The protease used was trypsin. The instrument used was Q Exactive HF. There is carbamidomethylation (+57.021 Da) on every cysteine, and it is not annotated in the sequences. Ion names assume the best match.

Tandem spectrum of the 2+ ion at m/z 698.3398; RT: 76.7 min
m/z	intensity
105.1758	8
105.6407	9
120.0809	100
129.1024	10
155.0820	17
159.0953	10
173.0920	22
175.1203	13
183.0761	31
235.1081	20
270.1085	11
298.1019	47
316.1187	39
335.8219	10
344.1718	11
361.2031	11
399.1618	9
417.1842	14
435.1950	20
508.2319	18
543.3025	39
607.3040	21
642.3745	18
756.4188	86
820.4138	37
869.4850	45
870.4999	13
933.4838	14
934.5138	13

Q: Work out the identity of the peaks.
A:
y1 175.1203
y2 361.2031
y3 508.2319
y4 607.3040
y6 820.4138
y7 933.4838
b3 316.1187
y2-NH3 344.1718
y4-CH4SO 543.3025
y5-CH4SO 642.3745
y6-CH4SO 756.4188
b2-H2O 183.0761
b3-H2O 298.1019
a2 173.0920
immonium F 120.0809

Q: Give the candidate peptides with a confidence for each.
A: EADFINVVM(ox)WR - 99%

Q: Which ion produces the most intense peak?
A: m/z 120.0809 = immonium F; the immonium ion of phenylalanine.

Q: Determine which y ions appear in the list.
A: y1, y2, y3, y4, y6 and y7.

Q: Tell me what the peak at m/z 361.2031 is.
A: The ion at m/z 361.2031 is y2, corresponding to the last 2 residues (WR), charge 1+.